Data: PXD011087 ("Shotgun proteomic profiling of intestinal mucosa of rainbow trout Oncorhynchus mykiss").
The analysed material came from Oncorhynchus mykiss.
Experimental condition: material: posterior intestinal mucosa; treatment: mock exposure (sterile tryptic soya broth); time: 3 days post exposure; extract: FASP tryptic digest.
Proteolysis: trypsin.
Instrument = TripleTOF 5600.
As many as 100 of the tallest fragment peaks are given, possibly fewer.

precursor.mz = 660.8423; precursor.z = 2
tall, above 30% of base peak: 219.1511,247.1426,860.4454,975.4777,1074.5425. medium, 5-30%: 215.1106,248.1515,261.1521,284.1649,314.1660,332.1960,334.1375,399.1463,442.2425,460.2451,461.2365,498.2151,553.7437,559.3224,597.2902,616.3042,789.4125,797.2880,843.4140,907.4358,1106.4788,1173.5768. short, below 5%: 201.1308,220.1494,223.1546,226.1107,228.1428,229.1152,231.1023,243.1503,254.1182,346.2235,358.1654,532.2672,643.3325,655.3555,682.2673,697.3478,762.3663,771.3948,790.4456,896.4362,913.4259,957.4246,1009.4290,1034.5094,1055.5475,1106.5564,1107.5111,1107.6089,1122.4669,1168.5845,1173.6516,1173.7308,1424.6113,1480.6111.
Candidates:
#1 FVVDAETVQANK, probability 0.99
Formula: C58H93N15O20
Theoretical neutral mass: 1319.6721 Da
Mass error: -1.6 ppm
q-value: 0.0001
Measured neutral mass: 1319.670 Da
Residues whose order the peaks leave open: F1-V2, E6-T7, N11-K12
Peaks accounted for: 219.15 a2, 247.14 b2, 261.15 y2, 332.20 y3, 442.24 y4-H2O, 460.25 y4, 461.24 b4, 532.27 b5, 559.32 y5, 643.33 y6-NH3, 762.37 b7, 771.39 y7-H2O, 789.41 y7, 843.41 b8-H2O, 860.45 y8, 975.48 y9, 1074.54 y10